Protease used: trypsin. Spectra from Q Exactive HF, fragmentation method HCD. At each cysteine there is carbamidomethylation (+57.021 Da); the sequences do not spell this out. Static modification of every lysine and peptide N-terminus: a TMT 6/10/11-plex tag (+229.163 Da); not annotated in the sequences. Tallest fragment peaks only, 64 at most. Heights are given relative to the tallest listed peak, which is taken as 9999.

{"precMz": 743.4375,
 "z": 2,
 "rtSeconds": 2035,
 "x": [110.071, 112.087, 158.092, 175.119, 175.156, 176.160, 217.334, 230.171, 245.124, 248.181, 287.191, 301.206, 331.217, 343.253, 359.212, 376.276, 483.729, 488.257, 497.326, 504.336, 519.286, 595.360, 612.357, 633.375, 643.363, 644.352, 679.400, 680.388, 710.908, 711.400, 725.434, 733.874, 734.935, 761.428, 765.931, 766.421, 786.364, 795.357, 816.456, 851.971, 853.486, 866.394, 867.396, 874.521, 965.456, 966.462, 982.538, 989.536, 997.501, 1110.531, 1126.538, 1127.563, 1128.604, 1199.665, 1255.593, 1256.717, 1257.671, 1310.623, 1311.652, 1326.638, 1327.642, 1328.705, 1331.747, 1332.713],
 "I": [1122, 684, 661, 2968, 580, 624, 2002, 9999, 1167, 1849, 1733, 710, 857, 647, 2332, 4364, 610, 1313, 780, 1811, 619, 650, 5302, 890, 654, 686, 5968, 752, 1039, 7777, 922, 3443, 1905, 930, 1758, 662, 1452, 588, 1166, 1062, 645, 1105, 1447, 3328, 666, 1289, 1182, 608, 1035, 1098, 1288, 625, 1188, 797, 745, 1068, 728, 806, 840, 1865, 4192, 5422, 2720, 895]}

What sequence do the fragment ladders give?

Given a precursor m/z of 743.4375 and a charge of 2+, the neutral mass equals 1484.860 Da.

y series, C-terminal end first, starting from the mass of water plus a proton (19.018):
y1 376.276: +357.258 = K(+229.16)
y2 504.336: +128.060 = Q
y3 633.375: +129.039 = E
y4 761.428: +128.053 = Q
y5 874.521: +113.093 = L/I
y6 989.536: +115.015 = D
y8 1199.665: +210.129 = a mass that would fit L/I + P
From the last y ion to the intact peptide (MH+): 286.20 = G with the terminal +229.16

b-ion series, N-terminus onward, starting at 1.007 (a proton):
b1 287.191: +286.184 = G with the terminal +229.16
b3 497.326: +210.135 = a mass that would fit L/I + P
b4 612.357: +115.031 = D
b5 725.434: +113.077 = L/I
b6 853.486: +128.052 = Q
b7 982.538: +129.052 = E
Mass difference, last b ion to MH+ minus H2O: 485.32 = a mass that would fit K(+229.16) + Q

These singly charged ions give only part of the sequence: G<gap 210.135>DLQEQK. L stands for leucine or isoleucine, which have the same mass.

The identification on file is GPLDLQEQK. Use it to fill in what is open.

210.135: PL, 210.137 by calculation
The peptide's calculated mass is 1484.860 Da.

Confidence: 99%
Annotation: 230.171 -> tag ion; 612.357 -> b4; 376.276 -> y1; 874.521 -> y5; 734.935 -> prec-NH3²⁺; 504.336 -> y2; 287.191 -> b1; 982.538 -> b7; 761.428 -> y4; 725.434 -> b5; 633.375 -> y3; 1199.665 -> y8; 497.326 -> b3; 853.486 -> b6; 989.536 -> y6
Likely also present: EECFAVGSLSR/2 at m/z 742.38, with 175.119 -> y1; 488.257 -> b2; 519.286 -> y5; 795.357 -> b4; 866.394 -> b5; 965.456 -> b6